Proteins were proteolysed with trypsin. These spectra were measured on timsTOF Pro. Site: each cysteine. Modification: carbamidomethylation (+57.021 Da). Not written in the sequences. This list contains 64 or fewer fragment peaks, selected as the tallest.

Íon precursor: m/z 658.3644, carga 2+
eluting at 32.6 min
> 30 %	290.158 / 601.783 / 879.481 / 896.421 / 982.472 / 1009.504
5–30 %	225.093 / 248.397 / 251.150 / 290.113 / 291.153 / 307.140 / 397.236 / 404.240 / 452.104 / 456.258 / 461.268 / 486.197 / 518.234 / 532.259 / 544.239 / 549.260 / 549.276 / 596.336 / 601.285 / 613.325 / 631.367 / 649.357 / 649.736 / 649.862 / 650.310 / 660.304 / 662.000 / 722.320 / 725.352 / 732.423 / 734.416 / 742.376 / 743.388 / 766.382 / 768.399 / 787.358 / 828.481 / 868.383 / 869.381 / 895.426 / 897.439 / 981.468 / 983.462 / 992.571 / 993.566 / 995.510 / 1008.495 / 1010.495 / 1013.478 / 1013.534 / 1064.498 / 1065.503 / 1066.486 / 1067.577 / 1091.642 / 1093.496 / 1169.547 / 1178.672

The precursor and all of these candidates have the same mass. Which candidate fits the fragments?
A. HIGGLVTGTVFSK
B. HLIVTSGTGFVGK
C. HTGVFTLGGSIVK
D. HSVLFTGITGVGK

Choose D, HSVLFTGITGVGK.

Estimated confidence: high, 99%
Fragment ions: y5 (461.268); y7 (631.367); y8 (732.423); y9 (879.481); y10 (992.571); y11 (1091.642); y12 (1178.672); b2 (225.093); b7 (742.376); b10 (1013.534); b10-H2O (995.510); prec-H2O++ (649.357); prec-NH3++ (649.862); y10 iso1 (993.566)